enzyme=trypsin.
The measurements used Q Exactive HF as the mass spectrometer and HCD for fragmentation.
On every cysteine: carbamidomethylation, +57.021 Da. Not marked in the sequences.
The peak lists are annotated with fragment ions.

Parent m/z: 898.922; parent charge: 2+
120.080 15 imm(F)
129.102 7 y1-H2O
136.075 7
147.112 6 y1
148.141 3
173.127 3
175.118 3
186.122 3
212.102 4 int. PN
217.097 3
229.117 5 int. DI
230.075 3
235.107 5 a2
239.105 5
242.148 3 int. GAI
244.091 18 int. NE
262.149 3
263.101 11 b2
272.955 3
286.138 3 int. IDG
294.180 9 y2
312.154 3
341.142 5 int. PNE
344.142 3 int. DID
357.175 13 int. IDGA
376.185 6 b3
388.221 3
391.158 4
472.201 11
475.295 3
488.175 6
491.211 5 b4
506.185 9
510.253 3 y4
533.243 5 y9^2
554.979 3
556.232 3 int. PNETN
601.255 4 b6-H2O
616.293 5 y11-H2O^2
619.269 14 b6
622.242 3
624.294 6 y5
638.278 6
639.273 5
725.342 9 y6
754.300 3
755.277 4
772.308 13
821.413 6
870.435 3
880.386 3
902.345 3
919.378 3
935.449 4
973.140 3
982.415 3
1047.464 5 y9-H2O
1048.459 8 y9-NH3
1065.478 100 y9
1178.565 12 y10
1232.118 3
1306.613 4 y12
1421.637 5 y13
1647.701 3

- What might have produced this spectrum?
  FDIDGAIPNETNTDFK
Conf.: 0.99
Could also be: none

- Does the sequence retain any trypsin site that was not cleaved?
  None.

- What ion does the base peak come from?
  m/z 1065.478: y9, the last 9 residues (PNETNTDFK), charge 1+.

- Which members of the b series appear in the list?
  b2, b3, b4 and b6.

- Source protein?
  Carotene epsilon-monooxygenase, chloroplastic (CYP97C1, Q6TBX7, Arabidopsis thaliana), residues 461 to 476; number of other genes with the same peptide: 3.